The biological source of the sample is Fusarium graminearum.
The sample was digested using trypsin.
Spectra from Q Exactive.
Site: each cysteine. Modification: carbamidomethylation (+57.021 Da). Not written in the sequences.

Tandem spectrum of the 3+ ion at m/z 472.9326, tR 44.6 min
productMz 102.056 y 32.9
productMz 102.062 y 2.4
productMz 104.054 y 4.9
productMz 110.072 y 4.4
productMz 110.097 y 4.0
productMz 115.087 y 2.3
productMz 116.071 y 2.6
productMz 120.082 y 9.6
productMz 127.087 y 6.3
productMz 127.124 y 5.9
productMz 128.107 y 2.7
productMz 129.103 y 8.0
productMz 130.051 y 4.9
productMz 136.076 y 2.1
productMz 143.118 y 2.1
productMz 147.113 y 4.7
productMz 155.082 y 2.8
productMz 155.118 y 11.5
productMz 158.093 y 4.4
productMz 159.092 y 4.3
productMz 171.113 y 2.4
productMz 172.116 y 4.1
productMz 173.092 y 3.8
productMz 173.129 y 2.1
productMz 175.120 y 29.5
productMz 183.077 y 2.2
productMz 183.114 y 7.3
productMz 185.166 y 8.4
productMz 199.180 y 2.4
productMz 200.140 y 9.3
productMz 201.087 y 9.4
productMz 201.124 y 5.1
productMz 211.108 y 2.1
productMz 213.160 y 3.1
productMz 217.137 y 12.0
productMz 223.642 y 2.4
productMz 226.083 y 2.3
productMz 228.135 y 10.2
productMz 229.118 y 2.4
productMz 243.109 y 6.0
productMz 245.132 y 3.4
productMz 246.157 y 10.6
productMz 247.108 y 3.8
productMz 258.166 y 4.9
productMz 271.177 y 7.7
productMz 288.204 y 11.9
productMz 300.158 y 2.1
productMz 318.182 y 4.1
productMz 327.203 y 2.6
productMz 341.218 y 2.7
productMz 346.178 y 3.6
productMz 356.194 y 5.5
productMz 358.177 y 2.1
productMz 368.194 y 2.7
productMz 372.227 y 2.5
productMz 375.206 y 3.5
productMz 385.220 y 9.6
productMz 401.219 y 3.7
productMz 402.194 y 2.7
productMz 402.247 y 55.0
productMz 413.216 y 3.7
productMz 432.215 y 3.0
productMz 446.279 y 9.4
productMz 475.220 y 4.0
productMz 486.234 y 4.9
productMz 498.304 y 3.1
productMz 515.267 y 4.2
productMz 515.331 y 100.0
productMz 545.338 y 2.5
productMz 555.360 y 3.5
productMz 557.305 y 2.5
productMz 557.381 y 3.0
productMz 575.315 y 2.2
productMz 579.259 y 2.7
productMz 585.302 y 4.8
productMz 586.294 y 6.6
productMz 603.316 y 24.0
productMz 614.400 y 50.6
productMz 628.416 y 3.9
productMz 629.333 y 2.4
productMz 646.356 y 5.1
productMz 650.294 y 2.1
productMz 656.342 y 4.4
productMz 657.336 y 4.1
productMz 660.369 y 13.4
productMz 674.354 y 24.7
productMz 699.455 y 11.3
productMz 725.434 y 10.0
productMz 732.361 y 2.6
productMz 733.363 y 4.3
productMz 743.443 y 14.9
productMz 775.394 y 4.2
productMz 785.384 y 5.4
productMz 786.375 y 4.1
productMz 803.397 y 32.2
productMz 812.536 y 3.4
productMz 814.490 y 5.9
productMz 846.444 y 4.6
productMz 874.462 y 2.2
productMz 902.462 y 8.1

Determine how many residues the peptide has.
Number of residues: 12.

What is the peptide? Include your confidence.
[+26.0157]-KYGVEAEVINLR 90%

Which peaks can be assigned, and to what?
y4 515.331
y3 402.247
y5 614.400
imm. E 102.056
b7 803.397
y1 175.120
b6 674.354
b5 603.316
y6 743.443
y2 288.204
b1 155.118
internal IN 228.135
y6-H2O 725.434
y3-NH3 385.220
internal EA 201.087
internal IN-CO 200.140
internal VI-CO 185.166
b8 902.462
y2-NH3 271.177
b5-NH3 586.294
a1 127.124
b7-H2O 785.384
internal VE-CO 201.124
a6 646.356
y4 2+ 258.166
b5-H2O 585.302
y1-NH3 158.093
b6-H2O 656.342
b2 318.182
b7-NH3 786.375
internal EA-CO 173.092
b3 375.206
internal VI 213.160
y4-NH3 498.304
internal INL 341.218
internal VIN 327.203
y6 2+ 372.227
internal VE 229.118
internal EA-H2O 183.077
internal VE-H2O 211.108
imm. Y 136.076
b3-NH3 358.177
internal VEA 300.158

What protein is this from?
pyruvate dehydrogenase (acetyl-transferring) (FUG_LOCUS540531, A0A4U9F3K9, Gibberella zeae), residues 286 to 297 (other genes whose proteins hold it: 1).

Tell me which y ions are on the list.
y1, y2, y3, y4, y5 and y6.

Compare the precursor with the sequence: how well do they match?
theoretical_mz=472.9330; error=-0.9 ppm.

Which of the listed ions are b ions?
b1, b2, b3, b5, b6, b7 and b8.